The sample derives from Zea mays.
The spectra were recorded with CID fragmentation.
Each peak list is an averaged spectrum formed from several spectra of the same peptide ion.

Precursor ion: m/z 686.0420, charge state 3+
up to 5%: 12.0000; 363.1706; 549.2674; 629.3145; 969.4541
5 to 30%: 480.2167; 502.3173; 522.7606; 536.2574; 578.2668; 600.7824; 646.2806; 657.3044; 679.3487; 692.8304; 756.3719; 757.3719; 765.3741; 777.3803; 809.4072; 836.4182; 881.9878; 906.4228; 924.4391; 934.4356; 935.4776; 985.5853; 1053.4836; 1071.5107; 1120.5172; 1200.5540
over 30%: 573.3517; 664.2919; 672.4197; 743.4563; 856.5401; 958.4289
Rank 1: FFPHQVSDLELAVALLEK
Certainty: confident
Modifications: none; Elemental formula: C97H150N22O27; Explained intensity: 72%
Annotation:
y7: 743.4563
y6: 672.4197
y8: 856.5401
b8: 958.4289
y5: 573.3517
int. PHQVSD: 664.2919
b10: 1200.5540
y9: 985.5853
b5: 657.3044
b9: 1071.5107
b10++: 600.7824
y4: 502.3173
b9++: 536.2574
b6: 756.3719
int. PHQ: 363.1706
a5: 629.3145
int. PHQVS: 549.2674